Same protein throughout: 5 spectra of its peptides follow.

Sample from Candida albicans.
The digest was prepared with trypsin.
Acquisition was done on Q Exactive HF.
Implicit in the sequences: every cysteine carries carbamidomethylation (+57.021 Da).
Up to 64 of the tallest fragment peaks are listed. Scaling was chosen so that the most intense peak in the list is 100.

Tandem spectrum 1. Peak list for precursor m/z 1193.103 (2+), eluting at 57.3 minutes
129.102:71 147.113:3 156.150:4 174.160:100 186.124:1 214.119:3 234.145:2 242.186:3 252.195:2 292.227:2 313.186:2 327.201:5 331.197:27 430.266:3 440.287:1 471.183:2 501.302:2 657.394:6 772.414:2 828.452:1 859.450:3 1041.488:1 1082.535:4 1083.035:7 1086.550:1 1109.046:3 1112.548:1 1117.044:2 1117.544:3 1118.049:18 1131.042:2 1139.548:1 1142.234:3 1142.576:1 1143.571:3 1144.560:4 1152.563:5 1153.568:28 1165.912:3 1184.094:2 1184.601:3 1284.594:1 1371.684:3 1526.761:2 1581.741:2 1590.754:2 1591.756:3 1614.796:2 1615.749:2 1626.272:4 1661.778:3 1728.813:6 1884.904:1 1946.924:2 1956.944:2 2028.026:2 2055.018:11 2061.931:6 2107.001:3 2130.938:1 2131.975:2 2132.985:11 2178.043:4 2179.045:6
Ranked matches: {"NVLITETGWPSRGDSN[+0.9840]GVAVPSK": "almost certain, 98%"}
Matched peaks:
* 129.102 = y1-H2O
* 331.197 = y3
* 2055.018 = b20
* 657.394 = y7
* 1728.813 = b16
* 327.201 = b3
* 1184.601 = p-NH3^2+
* 147.113 = y1
* 430.266 = y4
* 214.119 = b2
* 859.450 = y9
* 1371.684 = y14
* 1614.796 = y16
* 313.186 = y3-H2O
* 772.414 = y8
* 234.145 = y2
* 1184.094 = p-H2O^2+
* 1526.761 = b14
* 501.302 = y5
* 1086.550 = y21^2+
* 440.287 = b4
* 186.124 = a2
* 1884.904 = b18
* 828.452 = b8

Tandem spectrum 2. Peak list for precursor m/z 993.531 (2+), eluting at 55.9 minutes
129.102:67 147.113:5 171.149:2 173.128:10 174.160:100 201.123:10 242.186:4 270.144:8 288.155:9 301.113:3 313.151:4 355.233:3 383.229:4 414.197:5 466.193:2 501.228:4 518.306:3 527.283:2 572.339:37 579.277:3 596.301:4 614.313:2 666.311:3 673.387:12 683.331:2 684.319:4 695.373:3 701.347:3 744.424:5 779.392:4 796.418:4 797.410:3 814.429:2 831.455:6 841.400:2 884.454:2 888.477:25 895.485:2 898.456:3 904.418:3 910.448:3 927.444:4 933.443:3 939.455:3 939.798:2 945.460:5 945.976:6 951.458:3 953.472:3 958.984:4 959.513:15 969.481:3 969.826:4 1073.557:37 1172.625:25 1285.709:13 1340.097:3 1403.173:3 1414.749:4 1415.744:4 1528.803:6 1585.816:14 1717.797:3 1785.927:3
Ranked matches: {"TVSIGNELVNAGSATPSQIK": "almost certain, 99%"}
Matched peaks:
* 129.102 = y1-H2O
* 1073.557 = y11
* 572.339 = y5
* 888.477 = y9
* 1172.625 = y12
* 959.513 = y10
* 1585.816 = y16
* 1285.709 = y13
* 673.387 = y6
* 173.128 = a2
* 201.123 = b2
* 288.155 = b3
* 270.144 = b3-H2O
* 831.455 = y8
* 1528.803 = y15
* 744.424 = y7
* 414.197 = int(IGNE)
* 147.113 = y1
* 242.186 = y2-H2O
* 1415.744 = y14 isotope
* 313.151 = int(PSQ)
* 383.229 = b4-H2O
* 1414.749 = y14
* 796.418 = b8-H2O
* 684.319 = b7-NH3
* 701.347 = b7
* 797.410 = b8-NH3
* 1785.927 = y18
* 301.113 = int(GNE)
* 814.429 = b8
* 895.485 = b9-H2O
* 683.331 = b7-H2O

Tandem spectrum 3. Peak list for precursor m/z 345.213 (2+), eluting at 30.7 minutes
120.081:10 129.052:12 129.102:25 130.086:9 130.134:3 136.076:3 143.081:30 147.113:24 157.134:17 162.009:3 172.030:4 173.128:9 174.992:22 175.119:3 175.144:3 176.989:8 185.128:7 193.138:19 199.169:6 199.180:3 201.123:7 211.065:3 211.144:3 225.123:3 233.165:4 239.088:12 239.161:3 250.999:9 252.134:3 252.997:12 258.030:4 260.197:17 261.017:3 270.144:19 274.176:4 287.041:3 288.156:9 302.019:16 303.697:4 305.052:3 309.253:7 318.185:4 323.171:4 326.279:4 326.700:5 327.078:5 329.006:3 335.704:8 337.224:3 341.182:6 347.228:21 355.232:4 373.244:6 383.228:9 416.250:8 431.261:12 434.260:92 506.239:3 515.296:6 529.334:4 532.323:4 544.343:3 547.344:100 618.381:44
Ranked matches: {"AAISSIK": "almost certain, 99%"}
Matched peaks:
* 547.344 = y5
* 434.260 = y4
* 618.381 = y6
* 143.081 = b2
* 129.102 = y1-H2O
* 147.113 = y1
* 347.228 = y3
* 270.144 = int(ISS-H2O)
* 260.197 = y2
* 157.134 = int(AI-CO)
* 130.086 = y1-NH3
* 173.128 = int(IS-CO)
* 288.156 = int(ISS)
* 416.250 = y4-H2O
* 201.123 = int(IS)
* 185.128 = int(AI)
* 274.176 = y5^2+
* 529.334 = y5-H2O

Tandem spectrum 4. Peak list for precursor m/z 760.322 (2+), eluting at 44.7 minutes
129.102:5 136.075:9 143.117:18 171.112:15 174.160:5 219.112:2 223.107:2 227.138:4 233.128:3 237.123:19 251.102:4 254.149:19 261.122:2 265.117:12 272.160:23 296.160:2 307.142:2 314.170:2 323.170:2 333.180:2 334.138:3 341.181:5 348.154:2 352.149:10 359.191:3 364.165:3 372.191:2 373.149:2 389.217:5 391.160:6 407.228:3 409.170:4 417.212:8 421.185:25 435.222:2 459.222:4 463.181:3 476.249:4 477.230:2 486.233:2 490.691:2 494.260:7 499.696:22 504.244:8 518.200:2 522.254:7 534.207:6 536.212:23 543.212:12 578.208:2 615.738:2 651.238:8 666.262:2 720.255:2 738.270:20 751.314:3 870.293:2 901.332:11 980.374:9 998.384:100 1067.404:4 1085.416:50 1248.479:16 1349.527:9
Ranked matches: {"GITYSPYSDN[+0.9840]GGCK": "almost certain, 99%"}
Matched peaks:
* 998.384 = y9
* 1085.416 = y10
* 421.185 = y4
* 272.160 = b3
* 536.212 = y5
* 499.696 = y9^2+
* 738.270 = y7
* 237.123 = int(TY-CO)
* 254.149 = b3-H2O
* 143.117 = a2
* 1248.479 = y11
* 171.112 = b2
* 265.117 = int(TY)
* 543.212 = y10^2+
* 901.332 = y8
* 352.149 = int(TYS)
* 1349.527 = y12
* 980.374 = y9-H2O
* 136.075 = Imm-Y
* 417.212 = b4-H2O
* 504.244 = b5-H2O
* 651.238 = y6
* 494.260 = a5
* 522.254 = b5
* 534.207 = y10-H2O^2+
* 129.102 = y1-H2O
* 251.102 = int(YS)
* 1067.404 = y10-H2O
* 751.314 = p-H2O^2+
* 364.165 = y3
* 334.138 = int(TYS-H2O)
* 463.181 = int(PYSD)
* 233.128 = int(PY-CO)
* 407.228 = a4
* 435.222 = b4
* 578.208 = int(PYSDN[+0.9840])
* 348.154 = int(YSP)
* 666.262 = y12-H2O^2+
* 490.691 = y9-H2O^2+
* 720.255 = y7-H2O
* 307.142 = y2
* 261.122 = int(PY)
* 615.738 = y11-H2O^2+
* 223.107 = int(YS-CO)

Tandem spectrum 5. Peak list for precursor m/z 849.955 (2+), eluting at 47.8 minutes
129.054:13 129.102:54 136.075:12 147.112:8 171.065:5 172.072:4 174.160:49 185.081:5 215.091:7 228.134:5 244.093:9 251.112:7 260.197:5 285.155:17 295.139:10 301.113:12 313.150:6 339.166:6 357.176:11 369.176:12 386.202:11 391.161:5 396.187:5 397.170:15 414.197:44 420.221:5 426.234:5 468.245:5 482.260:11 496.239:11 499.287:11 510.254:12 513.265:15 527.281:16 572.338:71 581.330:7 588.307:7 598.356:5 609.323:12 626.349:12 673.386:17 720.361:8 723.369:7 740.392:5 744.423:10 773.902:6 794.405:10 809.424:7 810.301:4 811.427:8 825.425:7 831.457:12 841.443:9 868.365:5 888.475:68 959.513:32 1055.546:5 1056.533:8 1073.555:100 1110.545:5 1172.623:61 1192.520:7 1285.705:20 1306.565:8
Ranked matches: {"IGNELVNAGSATPSQIK": "almost certain, 99%"}
Matched peaks:
* 1073.555 = y11
* 572.338 = y5
* 888.475 = y9
* 1172.623 = y12
* 129.102 = y1-H2O
* 414.197 = b4
* 959.513 = y10
* 1285.705 = y13
* 673.386 = y6
* 285.155 = b3
* 527.281 = b5
* 397.170 = b4-NH3
* 831.457 = y8
* 301.113 = int(GNE)
* 626.349 = b6
* 510.254 = b5-NH3
* 609.323 = b6-NH3
* 499.287 = a5
* 357.176 = int(NEL)
* 386.202 = a4
* 744.423 = y7
* 794.405 = b8-NH3
* 295.139 = int(PSQ-H2O)
* 841.443 = p-NH3^2+
* 244.093 = int(NE)
* 1056.533 = y11-NH3
* 147.112 = y1
* 811.427 = b8
* 723.369 = b7-NH3
* 313.150 = int(PSQ)
* 339.166 = int(NEL-H2O)
* 1110.545 = b12-NH3
* 426.234 = int(PSQI)
* 396.187 = b4-H2O
* 740.392 = b7
* 260.197 = y2
* 598.356 = a6
* 1055.546 = y11-H2O
* 172.072 = int(GN)

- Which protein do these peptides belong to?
  Cell surface mannoprotein MP65 (MP65, Q59XX2).

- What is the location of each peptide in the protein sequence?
  GITYSPYSDNGGCK (128-141), TVSIGNELVNAGSATPSQIK (214-233), IGNELVNAGSATPSQIK (217-233), NVLITETGWPSRGDSNGVAVPSK (311-333), AAISSIK (338-344).

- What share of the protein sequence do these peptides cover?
  64 of 378 residues, which is 17%.